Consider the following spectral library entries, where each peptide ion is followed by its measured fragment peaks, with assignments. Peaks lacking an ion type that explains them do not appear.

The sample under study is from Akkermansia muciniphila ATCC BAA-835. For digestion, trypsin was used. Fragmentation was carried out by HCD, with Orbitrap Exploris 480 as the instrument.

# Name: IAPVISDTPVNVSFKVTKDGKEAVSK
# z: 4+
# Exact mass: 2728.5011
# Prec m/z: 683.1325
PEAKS
(120.0807,216) [imm(F)] (129.1022,609) [y1-H2O]
(147.1128,182) [y1] (157.1336,312) [a2]
(185.1286,309) [b2] (234.1450,192) [y2]
(268.1664,103) [APV internal] (282.1815,91) [b3]
(304.1136,91) [SDT internal] (310.2132,279) [PVI internal]
(311.1738,99) [PVN internal] (359.7080,159) [y7 2+]
(381.2478,94) [b4] (417.1955,139) [ISDT internal]
(512.2752,242) [PVISD internal] (581.3289,79) [y11 2+]
(613.3181,365) [PVISDT internal] (637.1031,781) [y24 4+]
(637.3527,999) [y24 4+ isotope] (645.0312,689) [y18 3+]
(654.8629,73) [y25 4+] (678.7201,261) [y19 3+]
(718.4122,151) [y7] (746.0657,386) [y21 3+]
(762.4262,541) [y14 2+] (783.7615,427) [y22 3+]
(811.9620,243) [y15 2+] (833.4325,176) [y8]
(849.1386,124) [y24 3+] (860.4741,109) [y16-NH3 2+]
(868.9821,703) [y16 2+] (918.5129,237) [y17 2+]
(958.5365,117) [y18-NH3 2+] (961.5378,79) [y9]
(967.0411,999) [y18 2+] (1017.5687,237) [y19 2+]
(1062.5817,106) [y10] (1075.0846,312) [y20 2+]
(1109.5903,91) [y21-H2O 2+] (1118.6022,629) [y21 2+]
(1175.1394,252) [y22 2+]
Probability: 99%

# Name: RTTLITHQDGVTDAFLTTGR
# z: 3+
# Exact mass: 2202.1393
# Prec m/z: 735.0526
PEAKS
(101.0709,146) [imm(Q)] (110.0713,708) [imm(H)]
(120.0806,110) [imm(F)] (175.1191,147) [y1]
(403.2388,87) [b7-H2O 2+] (412.2432,267) [b7 2+]
(434.2365,217) [y4] (472.2915,84) [b4]
(476.2729,548) [b8 2+] (525.2693,75) [b9-NH3 2+]
(533.7857,641) [b9 2+] (547.3213,241) [y5]
(553.7877,91) [b10-NH3 2+] (557.3782,88) [a5]
(562.2975,797) [b10 2+] (585.3729,283) [b5]
(611.8307,434) [b11 2+] (653.3469,159) [b12-H2O 2+]
(658.4220,73) [a6] (662.3605,88) [b12 2+]
(668.4105,122) [b6-H2O] (686.4212,475) [b6]
(694.3890,292) [y6] (719.8683,353) [b13 2+]
(729.0515,227) [parent-H2O 3+] (729.3819,714) [parent-NH3 3+]
(755.3859,242) [b14 2+] (759.3740,165) [y14 2+]
(765.4268,448) [y7] (809.8936,79) [y15 2+]
(823.4812,500) [b7] (828.9238,103) [b15 2+]
(880.4534,388) [y8] (981.5013,999) [y9]
(1080.5698,141) [y10] (1137.5892,431) [y11]
(1252.6169,545) [y12] (1363.6573,75) [y13-NH3]
(1380.6760,179) [y13]
Probability: 99%

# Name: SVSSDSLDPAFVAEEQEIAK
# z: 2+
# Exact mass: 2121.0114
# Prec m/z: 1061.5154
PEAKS
(129.1021,54) [y1-H2O] (147.1124,33) [y1]
(159.1127,140) [a2] (187.1078,142) [b2]
(200.1398,73) [y2-H2O] (203.0659,32) [SD internal]
(218.1503,55) [y2] (256.1293,31) [b3-H2O]
(272.0870,62) [SSD-H2O internal] (274.1406,58) [b3]
(290.0979,110) [SSD internal] (331.2338,33) [y3]
(343.1603,53) [b4-H2O] (377.1301,82) [SSDS internal]
(431.1801,56) [DSLD internal] (458.1889,81) [b5-H2O]
(460.2767,40) [y4] (476.1978,74) [b5]
(545.2175,77) [b6-H2O] (563.2315,65) [b6]
(588.3367,63) [y5] (648.3254,33) [a7]
(658.3009,63) [b7-H2O] (666.3456,69) [y12 2+]
(676.3167,41) [b7] (717.3787,100) [y6]
(773.3298,84) [b8-H2O] (791.3412,135) [b8]
(846.4221,106) [y7] (917.4586,307) [y8]
(1016.5268,231) [y9] (1106.5050,40) [b11]
(1163.5953,186) [y10] (1331.6847,999) [y12]
(1446.7126,356) [y13] (1559.7972,73) [y14]
(1646.8317,59) [y15]
Probability: 99%